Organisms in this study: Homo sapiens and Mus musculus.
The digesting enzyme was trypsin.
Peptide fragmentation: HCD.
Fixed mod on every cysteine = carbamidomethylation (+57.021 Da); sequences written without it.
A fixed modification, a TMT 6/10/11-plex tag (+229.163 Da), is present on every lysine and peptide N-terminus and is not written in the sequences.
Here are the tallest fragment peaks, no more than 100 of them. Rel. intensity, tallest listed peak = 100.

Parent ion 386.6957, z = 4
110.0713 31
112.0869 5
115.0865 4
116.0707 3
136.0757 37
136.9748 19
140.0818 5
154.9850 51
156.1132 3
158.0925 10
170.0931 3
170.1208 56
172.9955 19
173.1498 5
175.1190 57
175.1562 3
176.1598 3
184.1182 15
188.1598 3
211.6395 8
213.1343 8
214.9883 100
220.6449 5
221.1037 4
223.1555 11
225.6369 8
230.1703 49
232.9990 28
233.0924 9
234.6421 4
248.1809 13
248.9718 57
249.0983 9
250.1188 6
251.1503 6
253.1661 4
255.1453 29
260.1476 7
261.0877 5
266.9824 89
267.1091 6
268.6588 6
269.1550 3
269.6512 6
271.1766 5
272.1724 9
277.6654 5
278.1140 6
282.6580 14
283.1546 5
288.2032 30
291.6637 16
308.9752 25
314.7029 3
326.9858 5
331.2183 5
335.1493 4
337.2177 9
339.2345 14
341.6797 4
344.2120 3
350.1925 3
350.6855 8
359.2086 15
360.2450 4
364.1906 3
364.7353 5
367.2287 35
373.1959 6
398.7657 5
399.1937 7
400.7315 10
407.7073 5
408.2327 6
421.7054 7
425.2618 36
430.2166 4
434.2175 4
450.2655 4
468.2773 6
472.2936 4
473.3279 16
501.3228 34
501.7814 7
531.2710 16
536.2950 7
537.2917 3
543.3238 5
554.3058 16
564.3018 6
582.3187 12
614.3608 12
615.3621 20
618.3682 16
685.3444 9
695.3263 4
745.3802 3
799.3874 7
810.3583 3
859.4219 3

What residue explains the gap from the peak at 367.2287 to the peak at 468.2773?
Gap 101.0486: threonine (T), residue mass 101.0477.

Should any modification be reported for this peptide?
No modification to report.

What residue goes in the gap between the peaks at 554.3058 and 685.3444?
The separation is 131.0386, consistent with methionine (M) at residue mass 131.0405.

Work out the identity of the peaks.
175.12 (y1); 288.20 (y2); 425.26 (y3); 213.13 (y3(2+)); 554.31 (y4); 685.34 (y5); 799.39 (y6); 367.23 (b1); 184.12 (b1(2+)); 468.28 (b2); 234.64 (b2(2+)); 582.32 (b3); 291.66 (b3(2+)); 745.38 (b4); 373.20 (b4(2+)); 859.42 (b5); 430.22 (b5(2+)); 158.09 (y1-NH3); 271.18 (y2-NH3); 408.23 (y3-NH3); 536.30 (y4-H2O); 450.27 (b2-H2O); 225.64 (b2-H2O(2+)); 282.66 (b3-H2O(2+)); 364.19 (b4-H2O(2+)); 421.71 (b5-NH3(2+)); 339.23 (a1); 110.07 (imm. H); 112.09 (imm. R-NH3); 136.08 (imm. Y); 230.17 (intact tag)

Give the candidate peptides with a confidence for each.
HTNYNMEHIR
Conf.: 99%

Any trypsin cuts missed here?
No missed cleavages.